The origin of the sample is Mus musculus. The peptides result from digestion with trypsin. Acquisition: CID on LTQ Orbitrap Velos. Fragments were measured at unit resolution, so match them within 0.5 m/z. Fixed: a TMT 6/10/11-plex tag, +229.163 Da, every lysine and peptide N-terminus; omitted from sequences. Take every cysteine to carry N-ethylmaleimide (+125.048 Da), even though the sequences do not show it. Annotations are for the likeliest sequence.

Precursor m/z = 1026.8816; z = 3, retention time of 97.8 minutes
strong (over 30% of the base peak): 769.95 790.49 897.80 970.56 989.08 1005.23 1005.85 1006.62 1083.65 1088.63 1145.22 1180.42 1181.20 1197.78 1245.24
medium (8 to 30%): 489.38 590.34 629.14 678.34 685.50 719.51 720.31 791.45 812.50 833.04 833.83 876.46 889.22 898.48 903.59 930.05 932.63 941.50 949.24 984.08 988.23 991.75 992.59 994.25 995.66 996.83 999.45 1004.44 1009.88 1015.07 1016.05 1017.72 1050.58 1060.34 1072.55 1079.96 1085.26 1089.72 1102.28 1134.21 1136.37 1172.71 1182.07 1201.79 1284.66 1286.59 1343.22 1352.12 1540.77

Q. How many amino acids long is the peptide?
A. 23 residues long.

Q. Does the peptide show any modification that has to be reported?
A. No modifications to list.

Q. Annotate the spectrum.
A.
489.38 → y2
590.34 → y3
719.51 → y4
790.49 → y5
903.59 → y6
1050.58 → y7
1197.78 → y8
1284.66 → y9
1540.77 → y11
1004.44 → y15 2+
1102.28 → y17 2+
678.34 → b4
876.46 → b6
1072.55 → b8
720.31 → b11 2+
769.95 → b12 2+
833.83 → b13 2+
897.80 → b14 2+
941.50 → b15 2+
1015.07 → b16 2+
1088.63 → b17 2+
1145.22 → b18 2+
1180.42 → b19 2+
1245.24 → b20 2+
1352.12 → b22 2+
932.63 → b15-H2O 2+
1286.59 → b21-H2O 2+
1343.22 → b22-H2O 2+
791.45 → y5 isotope

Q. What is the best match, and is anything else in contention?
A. DVYAPTPVHDDVQQSFFLAETLK (high)